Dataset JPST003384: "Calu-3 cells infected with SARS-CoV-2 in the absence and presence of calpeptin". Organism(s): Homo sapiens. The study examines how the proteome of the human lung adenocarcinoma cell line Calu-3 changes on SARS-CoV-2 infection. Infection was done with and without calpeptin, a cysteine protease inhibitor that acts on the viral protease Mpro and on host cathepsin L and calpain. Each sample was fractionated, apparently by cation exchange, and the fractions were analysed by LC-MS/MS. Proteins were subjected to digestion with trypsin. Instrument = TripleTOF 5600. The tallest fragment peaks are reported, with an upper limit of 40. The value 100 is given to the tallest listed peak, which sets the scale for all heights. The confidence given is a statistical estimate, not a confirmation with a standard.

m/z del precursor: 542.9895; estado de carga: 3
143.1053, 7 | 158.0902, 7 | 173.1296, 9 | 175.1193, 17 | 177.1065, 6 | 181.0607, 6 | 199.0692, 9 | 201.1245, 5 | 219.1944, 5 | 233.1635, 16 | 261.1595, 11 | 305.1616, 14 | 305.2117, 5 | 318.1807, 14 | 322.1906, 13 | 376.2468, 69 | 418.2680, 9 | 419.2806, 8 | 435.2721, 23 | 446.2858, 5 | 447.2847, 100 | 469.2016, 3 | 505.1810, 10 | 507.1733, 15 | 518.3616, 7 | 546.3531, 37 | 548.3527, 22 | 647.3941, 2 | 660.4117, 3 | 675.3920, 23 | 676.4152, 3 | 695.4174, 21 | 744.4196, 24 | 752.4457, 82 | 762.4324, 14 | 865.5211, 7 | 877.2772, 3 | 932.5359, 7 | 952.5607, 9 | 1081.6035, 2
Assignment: [iTRAQ8plex]-AAVESLGFILFR, very high, 99%
PTMs: an iTRAQ 8-plex tag on the N-terminus; Chemical formula: C70[13C]7H123N18[15N]O19; Monoisotopic mass: 1625.9448 Da; Mass error: +1.2 ppm; Observed mass: 1625.947 Da
Fragment annotation:
| m/z | ion |
|---|---|
| 175.1193 | y1+ +R |
| 322.1906 | y2+ +F |
| 435.2721 | y3+ +L |
| 548.3527 | y4+ +I |
| 695.4174 | y5+ +F |
| 752.4457 | y6+ +G |
| 865.5211 | y7+ +L |
| 952.5607 | y8+ +S |
| 1081.6035 | y9+ +E |
| 376.2468 | b1+ +[iTRAQ8plex]-A |
| 447.2847 | b2+ +A |
| 546.3531 | b3+ +V |
| 675.3920 | b4+ +E |
| 762.4324 | b5+ +S |
| 932.5359 | b7+ +LG |
| 158.0902 | y1-NH3+ |
| 305.1616 | y2-NH3+ |
| 744.4196 | b5-H2O+ |
| 518.3616 | a3+ |
| 173.1296 | internal SL-CO |
| 201.1245 | internal SL |
| 233.1635 | internal FI-CO |
| 261.1595 | internal FI |
| 318.1807 | internal LGF |
| 305.2117 | whole tag |